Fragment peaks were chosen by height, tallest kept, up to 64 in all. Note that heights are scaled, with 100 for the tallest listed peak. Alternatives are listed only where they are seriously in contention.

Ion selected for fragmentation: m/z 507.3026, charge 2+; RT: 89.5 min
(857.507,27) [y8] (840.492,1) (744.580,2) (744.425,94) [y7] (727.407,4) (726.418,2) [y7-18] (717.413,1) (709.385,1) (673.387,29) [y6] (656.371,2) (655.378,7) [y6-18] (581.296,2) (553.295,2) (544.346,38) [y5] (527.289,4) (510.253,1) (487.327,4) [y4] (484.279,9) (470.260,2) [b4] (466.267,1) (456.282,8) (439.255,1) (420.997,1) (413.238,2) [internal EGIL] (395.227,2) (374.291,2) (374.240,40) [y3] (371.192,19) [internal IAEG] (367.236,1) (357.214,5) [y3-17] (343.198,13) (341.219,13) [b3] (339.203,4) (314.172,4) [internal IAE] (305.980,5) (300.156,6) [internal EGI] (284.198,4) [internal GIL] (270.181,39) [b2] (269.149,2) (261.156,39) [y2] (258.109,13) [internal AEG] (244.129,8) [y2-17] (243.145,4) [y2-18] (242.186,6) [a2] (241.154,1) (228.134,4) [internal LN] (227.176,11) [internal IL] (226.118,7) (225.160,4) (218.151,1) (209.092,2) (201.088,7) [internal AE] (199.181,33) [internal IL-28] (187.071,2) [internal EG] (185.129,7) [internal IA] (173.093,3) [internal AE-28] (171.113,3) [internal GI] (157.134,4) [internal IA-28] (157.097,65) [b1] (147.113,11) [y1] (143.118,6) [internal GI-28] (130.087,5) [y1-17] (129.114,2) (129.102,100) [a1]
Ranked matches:
* (carb)-LIAEGILNK (confidence 0.90)
Mods: carbamylation on the N-terminus
Monoisotopic mass: 1012.5917 Da
Precursor mass error: -1.0 ppm
Matched intensity: 88%
Cleavages seen: 8 of 8
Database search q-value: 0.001
Species: Clostridioides difficile
Observed mass: 1012.591 Da
Residues whose order the peaks leave open: none

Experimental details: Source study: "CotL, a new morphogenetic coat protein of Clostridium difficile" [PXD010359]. The biological material was derived from Clostridioides difficile 630. The sample: strain: 630; material: spores; extract: total spore proteins, urea 8 M. Proteolytic enzyme: trypsin. Instrument: Q Exactive HF, HCD.